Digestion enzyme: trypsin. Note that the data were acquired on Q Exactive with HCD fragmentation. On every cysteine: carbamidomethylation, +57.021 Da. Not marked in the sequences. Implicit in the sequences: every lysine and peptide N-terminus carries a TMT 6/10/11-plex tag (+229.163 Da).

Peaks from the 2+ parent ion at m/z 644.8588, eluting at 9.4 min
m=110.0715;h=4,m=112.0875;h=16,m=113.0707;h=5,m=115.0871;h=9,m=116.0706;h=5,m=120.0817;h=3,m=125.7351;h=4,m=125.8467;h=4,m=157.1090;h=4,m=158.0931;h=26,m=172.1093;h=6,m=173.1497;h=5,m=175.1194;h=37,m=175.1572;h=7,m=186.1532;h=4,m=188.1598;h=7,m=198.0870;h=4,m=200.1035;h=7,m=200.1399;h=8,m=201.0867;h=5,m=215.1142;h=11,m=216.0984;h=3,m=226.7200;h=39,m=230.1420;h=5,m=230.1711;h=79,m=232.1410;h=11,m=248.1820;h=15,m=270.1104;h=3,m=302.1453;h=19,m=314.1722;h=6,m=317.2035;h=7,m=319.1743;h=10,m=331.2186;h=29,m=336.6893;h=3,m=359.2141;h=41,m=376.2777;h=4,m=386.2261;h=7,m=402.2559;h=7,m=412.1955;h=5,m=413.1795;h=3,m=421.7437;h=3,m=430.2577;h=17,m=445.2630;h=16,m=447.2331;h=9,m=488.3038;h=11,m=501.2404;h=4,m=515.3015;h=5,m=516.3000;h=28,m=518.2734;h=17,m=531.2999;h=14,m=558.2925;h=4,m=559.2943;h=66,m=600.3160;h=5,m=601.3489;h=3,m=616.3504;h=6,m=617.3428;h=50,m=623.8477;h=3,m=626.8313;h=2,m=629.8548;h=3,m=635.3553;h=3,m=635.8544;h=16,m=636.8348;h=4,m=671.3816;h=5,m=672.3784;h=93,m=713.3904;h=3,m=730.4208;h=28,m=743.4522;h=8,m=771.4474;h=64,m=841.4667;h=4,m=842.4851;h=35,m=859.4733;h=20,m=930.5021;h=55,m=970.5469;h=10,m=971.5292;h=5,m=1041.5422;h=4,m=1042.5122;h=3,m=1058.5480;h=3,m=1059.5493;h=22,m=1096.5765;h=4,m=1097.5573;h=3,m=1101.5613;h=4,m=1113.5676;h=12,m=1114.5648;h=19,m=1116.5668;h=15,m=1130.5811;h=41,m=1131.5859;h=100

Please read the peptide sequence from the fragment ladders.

The precursor has m/z 644.8588 and charge 2+, which gives a neutral mass of 1287.703 Da.

Stepping through the y ions from the C-terminus, beginning from water plus a proton (19.018):
y1 175.1194: +156.1016 = R
y2 232.1410: +57.0216 = G
y3 319.1743: +87.0333 = S
y4 447.2331: +128.0588 = Q
y5 518.2734: +71.0403 = A
y6 617.3428: +99.0694 = V
y7 730.4208: +113.0780 = L/I
y8 859.4733: +129.0525 = E
y9 930.5021: +71.0288 = A
MH+ - last y ion: 358.21 = E with the terminal +229.16

Reading the b ions from the N-terminus, with a proton (1.007) as the start:
b1 359.2141: +358.2068 = E with the terminal +229.16
b3 559.2943: +200.0802 = possibly A + E (order not shown)
b4 672.3784: +113.0841 = L/I
b5 771.4474: +99.0690 = V
b6 842.4851: +71.0377 = A
b7 970.5469: +128.0618 = Q
Last b ion to MH+ minus water: 300.15 = an unassigned stretch

The matched peptide is EAEIVAQSGR, calculated mass 1287.699 Da. The mass differences alone cannot distinguish L from I.

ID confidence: highly likely, 90%
Matched peaks: 175.1194 = y1, 232.1410 = y2, 319.1743 = y3, 447.2331 = y4, 518.2734 = y5, 617.3428 = y6, 730.4208 = y7, 859.4733 = y8, 930.5021 = y9, 359.2141 = b1, 559.2943 = b3, 672.3784 = b4, 771.4474 = b5, 842.4851 = b6, 970.5469 = b7, 157.1090 = y1-H2O, 158.0931 = y1-NH3, 215.1142 = y2-NH3, 302.1453 = y3-NH3, 501.2404 = y5-NH3, 600.3160 = y6-NH3, 713.3904 = y7-NH3, 1096.5765 = b9-H2O, 331.2186 = a1, 402.2559 = a2, 531.2999 = a3, 743.4522 = a5, 635.8544 = precursor-H2O++, 172.1093 = int. AQ-CO, 198.0870 = int. QS-H2O, 200.1035 = int. AQ, 201.0867 = int. AE, 216.0984 = int. QS, 314.1722 = int. AEI, 112.0875 = immonium R-NH3, 230.1711 = cleaved tag